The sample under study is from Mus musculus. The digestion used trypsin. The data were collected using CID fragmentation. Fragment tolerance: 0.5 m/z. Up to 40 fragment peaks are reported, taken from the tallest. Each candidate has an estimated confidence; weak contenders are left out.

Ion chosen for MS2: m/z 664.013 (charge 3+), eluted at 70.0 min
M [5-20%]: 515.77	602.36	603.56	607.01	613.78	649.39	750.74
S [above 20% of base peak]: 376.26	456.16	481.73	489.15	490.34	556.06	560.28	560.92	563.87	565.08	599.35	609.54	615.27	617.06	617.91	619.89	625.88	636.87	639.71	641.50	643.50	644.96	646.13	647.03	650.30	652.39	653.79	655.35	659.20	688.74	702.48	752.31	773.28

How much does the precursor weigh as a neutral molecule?
1989.017 Da, calculated as (m/z − 1.00728) × 3.

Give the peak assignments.
376.26 y1 or y8^3+ | 456.16 y6^2+ | 489.15 y2 | 556.06 b3-H3PO4 | 560.28 b8-H3PO4^2+ | 563.87 y8^2+ | 602.36 y3 | 609.54 b8^2+ | 659.20 y4 | 752.31 y11^2+ | 773.28 y5

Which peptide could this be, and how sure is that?
[+229.1629]-C[+57.0215]PS[+79.9663]PISEHNGLIK[+229.1629]
Confidence in the match: 95%

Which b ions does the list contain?
b8.

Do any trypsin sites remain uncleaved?
No, none.

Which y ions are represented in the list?
y2, y3, y4, y5, y6, y8 and y11.

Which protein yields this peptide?
Fibronectin type-III domain-containing protein 3A (Fndc3a, Q8BX90), residues 211 to 223.